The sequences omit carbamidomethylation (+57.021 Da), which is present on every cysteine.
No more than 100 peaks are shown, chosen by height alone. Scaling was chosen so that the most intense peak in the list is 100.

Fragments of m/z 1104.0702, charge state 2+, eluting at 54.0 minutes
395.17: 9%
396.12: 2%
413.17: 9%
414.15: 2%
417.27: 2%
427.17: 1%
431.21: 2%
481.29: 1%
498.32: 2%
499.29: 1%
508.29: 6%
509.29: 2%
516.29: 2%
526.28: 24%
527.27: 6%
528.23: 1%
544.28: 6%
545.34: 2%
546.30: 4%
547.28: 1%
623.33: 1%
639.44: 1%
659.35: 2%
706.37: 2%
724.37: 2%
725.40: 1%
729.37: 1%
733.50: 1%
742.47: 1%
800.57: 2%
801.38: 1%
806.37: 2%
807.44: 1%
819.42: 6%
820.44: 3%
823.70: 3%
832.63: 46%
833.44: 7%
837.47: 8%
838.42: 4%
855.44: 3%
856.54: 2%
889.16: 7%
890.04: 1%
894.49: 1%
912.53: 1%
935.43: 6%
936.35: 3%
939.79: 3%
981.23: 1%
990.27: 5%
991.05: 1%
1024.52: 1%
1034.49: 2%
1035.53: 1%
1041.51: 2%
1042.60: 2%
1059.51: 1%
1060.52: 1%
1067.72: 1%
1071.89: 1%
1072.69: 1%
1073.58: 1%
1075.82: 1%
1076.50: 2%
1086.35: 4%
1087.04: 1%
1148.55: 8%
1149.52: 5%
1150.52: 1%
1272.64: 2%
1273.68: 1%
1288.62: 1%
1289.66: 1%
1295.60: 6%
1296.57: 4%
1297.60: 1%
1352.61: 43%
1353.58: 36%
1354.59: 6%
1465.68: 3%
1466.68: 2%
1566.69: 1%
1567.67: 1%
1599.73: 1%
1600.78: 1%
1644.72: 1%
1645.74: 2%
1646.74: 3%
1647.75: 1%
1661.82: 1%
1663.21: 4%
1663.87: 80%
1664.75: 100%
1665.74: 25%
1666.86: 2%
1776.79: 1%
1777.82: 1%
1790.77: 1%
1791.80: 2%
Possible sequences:
1) DITTIPTIGFNVEM[Oxidation]IELER (confidence 0.99)
Chemical formula: C97H159N23O33S | Theoretical neutral mass: 2206.1191 Da | Matched intensity: 75% | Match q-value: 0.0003 | Measured neutral mass: 2206.126 Da | Order not fixed by the main ion series: D1-I2, P6-T7, E13-I15, L17-R19
Identified fragments:
y14 isotope	1664.75
y14	1663.87
y14^2	832.63
y11	1352.61
y11 isotope	1353.58
b5-H2O	526.28
b4-H2O	413.17
b8-H2O	837.47
y9	1148.55
y15^2	889.16
b5	544.28
y7	935.43
y10	1295.60
y9 isotope	1149.52
y17^2	990.27
y10 isotope	1296.57
y4	546.30
b8	855.44
y12	1465.68
y7 isotope	936.35
y14-NH3	1646.74
b10-H2O	1041.51
y8	1034.49
y12 isotope	1466.68
y14-H2O	1645.74
b8 isotope	856.54
y3	417.27
b7-H2O	724.37
b10-H2O isotope	1042.60
b4-H2O isotope	414.15
b5 isotope	545.34
y8 isotope	1035.53
y14-NH3 isotope	1647.75
y4 isotope	547.28
b7-H2O isotope	725.40

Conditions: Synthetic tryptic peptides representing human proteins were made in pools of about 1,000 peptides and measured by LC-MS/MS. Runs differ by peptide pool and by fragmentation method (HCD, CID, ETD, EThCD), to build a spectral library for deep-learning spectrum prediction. Sample conditions: run type: standard; material: synthetic tryptic peptide pool. Mass spectrometer Orbitrap Fusion ETD, fragmentation CID. Fragment masses are of low resolution, good to about 0.5 m/z. Sample: chemically synthesised peptides.